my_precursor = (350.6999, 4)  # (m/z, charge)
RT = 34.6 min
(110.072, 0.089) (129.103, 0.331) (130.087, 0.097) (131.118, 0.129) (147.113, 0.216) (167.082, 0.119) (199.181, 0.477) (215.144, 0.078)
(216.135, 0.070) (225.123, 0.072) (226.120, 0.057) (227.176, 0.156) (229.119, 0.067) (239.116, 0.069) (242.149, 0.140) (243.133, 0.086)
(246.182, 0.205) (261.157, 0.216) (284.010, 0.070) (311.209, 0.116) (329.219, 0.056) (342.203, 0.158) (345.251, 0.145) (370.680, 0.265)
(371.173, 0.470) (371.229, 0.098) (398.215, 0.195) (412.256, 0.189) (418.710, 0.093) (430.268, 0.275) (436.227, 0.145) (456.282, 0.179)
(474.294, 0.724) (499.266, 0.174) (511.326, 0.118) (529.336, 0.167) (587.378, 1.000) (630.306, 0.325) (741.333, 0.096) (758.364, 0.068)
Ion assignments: y1 +K at 147.11, y2 +N at 261.16, y3 +H at 398.22, y4 +T at 499.27, y5 +M at 630.31, y6 +Q at 758.36, y7^2+ +L at 436.23, b2 +SK at 216.14, b3 +L at 329.22, b4 +T at 430.27, b5 +V at 529.34, y1-H2O at 129.10, y1-NH3 at 130.09, y6-NH3 at 741.33, y6-H2O^2+ at 370.68, y6-NH3^2+ at 371.17, b3-H2O at 311.21, b4-H2O at 412.26, b5-H2O at 511.33, internal TH at 239.12, internal LQ at 242.15, imm. H at 110.07
Likeliest peptide: SKLTVLQMTHNK
ID confidence: 99%
Molecular formula: C60H106N18O18S; Error: +3.7 ppm; Bonds covered: 10 of 11; Organism: Homo sapiens; Neutral mass: 1398.770 Da

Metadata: The specimen is from Homo sapiens. The protein sample was treated with trypsin for digestion. MS/MS fragmentation: HCD.